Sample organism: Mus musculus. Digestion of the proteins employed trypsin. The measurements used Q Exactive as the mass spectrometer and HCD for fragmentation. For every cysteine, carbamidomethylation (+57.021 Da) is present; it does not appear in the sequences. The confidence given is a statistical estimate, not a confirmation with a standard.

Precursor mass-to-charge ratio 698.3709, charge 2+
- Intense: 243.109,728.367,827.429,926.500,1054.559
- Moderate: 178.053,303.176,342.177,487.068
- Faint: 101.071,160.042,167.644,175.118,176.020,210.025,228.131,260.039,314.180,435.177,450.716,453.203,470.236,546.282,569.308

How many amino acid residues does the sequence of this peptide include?
14 residues.

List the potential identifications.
{"GGQVQVVPAAADQR": "99%"}

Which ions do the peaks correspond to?
175.118,y1
303.176,y2
728.367,y7
827.429,y8
926.500,y9
1054.559,y10
243.109,b3
342.177,b4
470.236,b5
569.308,b6
453.203,b5-NH3
314.180,a4
228.131,internal-QV
101.071,immonium Q

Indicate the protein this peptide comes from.
Tenascin XB (Tnxb, A0A5F8MPH8), residues 3509 to 3522 (shared; other genes: 1).

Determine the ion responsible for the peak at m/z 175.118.
m/z 175.118 corresponds to y1, i.e. the last residue (R), charge 1+.

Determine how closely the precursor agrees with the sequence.
Theory gives m/z 698.3706; the error is then +0.4 ppm.

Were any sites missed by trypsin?
Missed cleavages: none.